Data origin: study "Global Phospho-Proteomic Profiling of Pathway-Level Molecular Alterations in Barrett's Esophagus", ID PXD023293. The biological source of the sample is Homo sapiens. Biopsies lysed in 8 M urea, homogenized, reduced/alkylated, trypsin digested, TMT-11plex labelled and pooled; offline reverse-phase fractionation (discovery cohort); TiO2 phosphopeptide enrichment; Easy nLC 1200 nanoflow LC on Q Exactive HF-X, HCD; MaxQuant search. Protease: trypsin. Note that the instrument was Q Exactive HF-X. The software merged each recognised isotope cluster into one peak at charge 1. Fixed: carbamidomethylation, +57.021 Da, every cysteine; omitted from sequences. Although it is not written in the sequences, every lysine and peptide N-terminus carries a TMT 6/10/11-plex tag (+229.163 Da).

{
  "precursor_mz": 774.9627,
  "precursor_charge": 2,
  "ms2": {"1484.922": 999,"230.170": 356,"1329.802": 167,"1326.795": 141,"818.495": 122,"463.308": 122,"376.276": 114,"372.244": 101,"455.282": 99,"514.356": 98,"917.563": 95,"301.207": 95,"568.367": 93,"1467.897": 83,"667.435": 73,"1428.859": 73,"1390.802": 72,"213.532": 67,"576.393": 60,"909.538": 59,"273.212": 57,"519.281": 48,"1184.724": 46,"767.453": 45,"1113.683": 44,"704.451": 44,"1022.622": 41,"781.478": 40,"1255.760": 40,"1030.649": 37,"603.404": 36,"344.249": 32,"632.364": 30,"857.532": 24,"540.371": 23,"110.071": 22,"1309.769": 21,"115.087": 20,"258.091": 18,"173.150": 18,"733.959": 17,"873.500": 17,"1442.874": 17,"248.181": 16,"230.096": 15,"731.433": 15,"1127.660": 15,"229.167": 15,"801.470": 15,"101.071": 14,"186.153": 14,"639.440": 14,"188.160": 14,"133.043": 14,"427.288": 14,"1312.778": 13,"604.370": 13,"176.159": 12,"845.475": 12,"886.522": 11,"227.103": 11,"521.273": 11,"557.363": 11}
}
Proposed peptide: AAM(ox)IVNQLSK
Match confidence: 0.99
Precursor mass error: -0.2 ppm
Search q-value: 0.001
Protein: Junction plakoglobin (JUP, P14923)
Taxon: Homo sapiens
Measured neutral mass: 1547.911 Da
Assigned peaks:
  376.276 y1
  463.308 y2
  576.393 y3
  704.451 y4
  818.495 y5
  917.563 y6
  1030.649 y7
  301.207 b1
  372.244 b2
  519.281 b3
  632.364 b4
  731.433 b5
  845.475 b6
  801.470 y5-NH3
  1113.683 y8-CH4SO
  1184.724 y9-CH4SO
  455.282 b3-CH4SO
  568.367 b4-CH4SO
  667.435 b5-CH4SO
  781.478 b6-CH4SO
  909.538 b7-CH4SO
  1022.622 b8-CH4SO
  273.212 a1
  344.249 a2
  604.370 a4
  101.071 immonium Q
  230.170 tag ion